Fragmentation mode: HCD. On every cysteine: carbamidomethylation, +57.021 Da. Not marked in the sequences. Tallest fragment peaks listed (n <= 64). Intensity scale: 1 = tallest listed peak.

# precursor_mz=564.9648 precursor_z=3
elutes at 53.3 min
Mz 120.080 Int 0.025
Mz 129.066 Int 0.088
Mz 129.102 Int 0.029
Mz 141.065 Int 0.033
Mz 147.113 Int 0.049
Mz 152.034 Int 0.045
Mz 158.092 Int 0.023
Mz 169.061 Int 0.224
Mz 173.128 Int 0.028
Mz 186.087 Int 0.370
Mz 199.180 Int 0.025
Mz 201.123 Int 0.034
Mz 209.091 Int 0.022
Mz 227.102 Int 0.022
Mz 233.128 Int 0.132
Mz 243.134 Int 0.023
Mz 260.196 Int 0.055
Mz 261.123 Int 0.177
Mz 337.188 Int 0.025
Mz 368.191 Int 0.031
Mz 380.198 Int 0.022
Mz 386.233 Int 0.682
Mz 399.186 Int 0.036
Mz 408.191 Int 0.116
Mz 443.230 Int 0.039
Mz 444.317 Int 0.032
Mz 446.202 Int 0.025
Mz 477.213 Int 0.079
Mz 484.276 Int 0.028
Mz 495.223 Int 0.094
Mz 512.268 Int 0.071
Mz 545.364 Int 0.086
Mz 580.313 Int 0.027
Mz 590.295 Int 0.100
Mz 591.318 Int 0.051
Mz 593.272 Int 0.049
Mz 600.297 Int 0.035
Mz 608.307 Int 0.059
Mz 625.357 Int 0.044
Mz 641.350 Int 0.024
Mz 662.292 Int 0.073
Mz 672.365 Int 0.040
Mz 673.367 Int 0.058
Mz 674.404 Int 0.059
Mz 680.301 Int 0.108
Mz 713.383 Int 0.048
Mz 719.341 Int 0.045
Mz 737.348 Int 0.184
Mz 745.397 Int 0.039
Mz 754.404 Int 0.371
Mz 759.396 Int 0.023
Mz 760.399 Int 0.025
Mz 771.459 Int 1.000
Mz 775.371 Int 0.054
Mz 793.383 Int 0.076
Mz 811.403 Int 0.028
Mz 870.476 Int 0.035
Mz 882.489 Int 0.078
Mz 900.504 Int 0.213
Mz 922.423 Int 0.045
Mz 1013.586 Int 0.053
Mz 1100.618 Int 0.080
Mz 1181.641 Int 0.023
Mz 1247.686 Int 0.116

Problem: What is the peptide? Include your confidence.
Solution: GQPYFSIEPETAIIK (confidence 99%)

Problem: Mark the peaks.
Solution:
120.080 imm F
129.102 y1-H2O
147.113 y1
158.092 a2
169.061 b2-NH3
173.128 int(SI-CO)
186.087 b2
201.123 int(SI)
209.091 int(EP-H2O)
227.102 int(EP)
233.128 int(PY-CO)
243.134 int(IE)
260.196 y2
261.123 int(PY)
386.233 y7(2+)
399.186 int(PETA)
408.191 int(PYF)
444.317 y4
446.202 b4
495.223 int(PYFS)
512.268 int(PETAI)
545.364 y5
593.272 b5
608.307 int(PYFSI)
625.357 int(PETAII)
662.292 b6-H2O
674.404 y6
680.301 b6
737.348 int(PYFSIE)
745.397 y13-H2O(2+)
754.404 y13(2+)
771.459 y7
775.371 b7-H2O
793.383 b7
882.489 y8-H2O
900.504 y8
922.423 b8
1013.586 y9
1100.618 y10
1247.686 y11

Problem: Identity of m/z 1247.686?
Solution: m/z 1247.686: y11, the last 11 residues (FSIEPETAIIK), charge 1+.

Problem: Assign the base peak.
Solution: The peak at m/z 771.459 belongs to y7, i.e. the last 7 residues (PETAIIK), charge 1+.

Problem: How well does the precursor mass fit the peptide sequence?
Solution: The m/z calculates to 564.9663, so the error is -2.6 ppm.

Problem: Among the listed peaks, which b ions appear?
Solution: b2, b4, b5, b6, b7 and b8.